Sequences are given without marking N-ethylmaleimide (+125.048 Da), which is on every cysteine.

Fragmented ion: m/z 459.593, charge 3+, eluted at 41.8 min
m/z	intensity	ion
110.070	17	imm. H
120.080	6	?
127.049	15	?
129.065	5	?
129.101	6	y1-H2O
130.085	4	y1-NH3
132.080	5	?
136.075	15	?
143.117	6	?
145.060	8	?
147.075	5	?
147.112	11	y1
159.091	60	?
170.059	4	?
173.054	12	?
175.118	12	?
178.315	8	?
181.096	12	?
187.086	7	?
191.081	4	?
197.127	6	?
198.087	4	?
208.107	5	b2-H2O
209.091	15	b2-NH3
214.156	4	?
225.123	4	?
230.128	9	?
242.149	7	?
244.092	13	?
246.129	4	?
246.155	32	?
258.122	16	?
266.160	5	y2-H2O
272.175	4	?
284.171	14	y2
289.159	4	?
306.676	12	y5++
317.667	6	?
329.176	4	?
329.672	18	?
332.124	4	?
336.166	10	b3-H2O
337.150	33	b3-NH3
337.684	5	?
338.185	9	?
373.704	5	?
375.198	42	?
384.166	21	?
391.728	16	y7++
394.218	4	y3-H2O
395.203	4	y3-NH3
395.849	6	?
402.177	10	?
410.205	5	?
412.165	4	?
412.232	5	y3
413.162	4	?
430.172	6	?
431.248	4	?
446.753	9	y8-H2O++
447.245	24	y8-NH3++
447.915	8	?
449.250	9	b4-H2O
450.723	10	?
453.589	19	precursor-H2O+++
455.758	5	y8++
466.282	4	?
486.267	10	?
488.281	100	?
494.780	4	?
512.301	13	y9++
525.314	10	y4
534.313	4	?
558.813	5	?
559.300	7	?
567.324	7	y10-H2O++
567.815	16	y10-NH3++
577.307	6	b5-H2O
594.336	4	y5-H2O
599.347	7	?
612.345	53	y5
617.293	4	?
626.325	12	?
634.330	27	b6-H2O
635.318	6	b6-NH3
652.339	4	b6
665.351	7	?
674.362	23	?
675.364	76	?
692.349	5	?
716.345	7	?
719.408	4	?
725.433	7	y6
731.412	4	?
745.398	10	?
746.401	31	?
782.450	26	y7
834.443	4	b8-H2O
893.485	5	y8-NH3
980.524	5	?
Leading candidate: QPQLQGLSLQHK 99%
Modifications: none
Elemental formula: C60H101N19O18
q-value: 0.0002
Precursor neutral mass: 1375.757 Da
Stretches of unproven order: Q1-Q3

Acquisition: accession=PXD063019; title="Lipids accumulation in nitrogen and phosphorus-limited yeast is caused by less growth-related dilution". The study's record names Yarrowia lipolytica and Rhodotorula toruloides. Conditions of this sample: strain: IFO0880; material: cells; method: label-free data-dependent acquisition, Orbitrap Fusion Lumos. The sample was digested using trypsin. Method used for fragmentation: HCD.